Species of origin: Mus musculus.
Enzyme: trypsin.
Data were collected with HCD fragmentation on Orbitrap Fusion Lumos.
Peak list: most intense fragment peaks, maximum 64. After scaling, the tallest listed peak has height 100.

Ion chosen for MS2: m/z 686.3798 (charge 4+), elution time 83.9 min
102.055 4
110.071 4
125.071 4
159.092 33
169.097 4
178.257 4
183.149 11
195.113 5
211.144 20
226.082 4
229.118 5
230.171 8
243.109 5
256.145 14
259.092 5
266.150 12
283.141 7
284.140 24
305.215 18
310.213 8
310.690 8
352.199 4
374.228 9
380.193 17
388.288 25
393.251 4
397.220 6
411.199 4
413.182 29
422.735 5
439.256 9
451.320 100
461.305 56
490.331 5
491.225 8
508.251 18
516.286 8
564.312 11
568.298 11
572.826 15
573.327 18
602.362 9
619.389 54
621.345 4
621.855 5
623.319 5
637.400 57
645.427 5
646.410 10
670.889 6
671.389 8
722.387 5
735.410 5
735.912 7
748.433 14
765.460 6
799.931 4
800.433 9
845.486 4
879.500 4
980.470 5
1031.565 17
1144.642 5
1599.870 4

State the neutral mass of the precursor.
2741.490 Da, from (m/z − 1.00728) × 4.

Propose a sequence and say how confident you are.
WK(tmtpro)PWEPLVEEPPANQWK(tmtpro)
Estimated probability: 0.99
Alternatives: none in contention

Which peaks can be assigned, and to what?
451.32 y1, 637.40 y2, 619.39 b2, 159.09 immonium W, 413.18 int PWE, 284.14 int PW, 211.14 int PL, 305.22 cleaved tag, 508.25 int PPANQ, 573.33 y7++ 13C, 380.19 int PPAN, 1031.57 b5, 572.83 y7++, 256.15 int PW-CO, 748.43 y3-NH3, 266.15 int PPA, 564.31 y7-NH3++, 568.30 int PLVEE, 183.15 int PL-CO, 439.26 int EPLV, 602.36 b2-NH3, 671.39 b8++ 13C, 310.21 int PLV, 516.29 b5++, 310.69 y2-NH3++, 283.14 int PAN, 735.91 b9++ 13C, 765.46 y3, 670.89 b8++, 195.11 int PP, 1144.64 y7, 243.11 int NQ, 229.12 int VE, 259.09 int EE, 735.41 b9++, 722.39 int PWEPLV, 623.32 int PWEPL, 879.50 y4, 845.49 int K(tmtpro)PWE, 799.93 b10++, 102.06 immonium E, 411.20 int PANQ, 169.10 int PA

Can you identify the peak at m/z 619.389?
m/z 619.389 is identified as b2, representing the first 2 residues (WK), charge 1+.

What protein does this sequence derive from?
NADH dehydrogenase [ubiquinone] 1 alpha subcomplex subunit 5 (Ndufa5, Q9CPP6), residues 97 to 113.

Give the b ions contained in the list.
b2, b5, b8, b9 and b10.

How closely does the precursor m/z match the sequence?
Using the theoretical m/z of 686.3779, one obtains an error of +2.7 ppm.